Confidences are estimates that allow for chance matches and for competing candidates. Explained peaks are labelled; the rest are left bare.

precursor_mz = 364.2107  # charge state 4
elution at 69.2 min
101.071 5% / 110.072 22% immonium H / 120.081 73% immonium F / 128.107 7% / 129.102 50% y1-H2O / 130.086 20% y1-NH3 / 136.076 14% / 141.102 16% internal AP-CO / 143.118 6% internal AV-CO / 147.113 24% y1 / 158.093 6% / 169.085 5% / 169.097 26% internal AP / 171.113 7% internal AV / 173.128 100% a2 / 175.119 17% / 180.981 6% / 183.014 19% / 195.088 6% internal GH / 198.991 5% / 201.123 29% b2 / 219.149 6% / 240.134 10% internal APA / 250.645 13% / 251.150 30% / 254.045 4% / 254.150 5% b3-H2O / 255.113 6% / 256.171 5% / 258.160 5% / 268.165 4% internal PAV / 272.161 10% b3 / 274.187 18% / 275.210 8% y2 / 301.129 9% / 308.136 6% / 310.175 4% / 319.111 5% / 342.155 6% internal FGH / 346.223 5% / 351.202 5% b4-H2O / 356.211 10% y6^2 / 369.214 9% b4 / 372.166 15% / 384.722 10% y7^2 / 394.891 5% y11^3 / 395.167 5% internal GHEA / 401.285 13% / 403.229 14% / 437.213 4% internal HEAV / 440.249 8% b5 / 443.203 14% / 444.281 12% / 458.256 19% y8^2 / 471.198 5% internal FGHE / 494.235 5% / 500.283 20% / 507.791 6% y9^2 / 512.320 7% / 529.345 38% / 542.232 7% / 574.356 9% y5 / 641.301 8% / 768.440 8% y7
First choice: SIAPAVFGHEAVKK (confident, 99%)
Mods: none | Chemical formula: C67H108N18O18 | Share of listed intensity explained: 60% | Bond coverage: 10 of 13 | Protein match: DNA replication licensing factor MCM6 (MCM6, P53091) | Protein positions: 532-545 | Taxon: Saccharomyces cerevisiae | Neutral mass: 1452.814 Da | Order not shown by the fragments: S1-I2, E10-V12

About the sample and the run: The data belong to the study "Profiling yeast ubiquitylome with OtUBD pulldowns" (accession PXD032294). The sample was prepared from Saccharomyces cerevisiae. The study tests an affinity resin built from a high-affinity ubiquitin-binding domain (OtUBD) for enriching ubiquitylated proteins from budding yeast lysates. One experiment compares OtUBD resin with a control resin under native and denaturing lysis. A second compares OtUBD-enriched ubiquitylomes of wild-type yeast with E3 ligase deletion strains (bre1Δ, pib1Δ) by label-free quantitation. The sample: material: whole cell lysate, affinity pulldown eluate; medium: YPD; time: mid-exponential phase. Digest: trypsin. Mass spectrometer used: Q Exactive.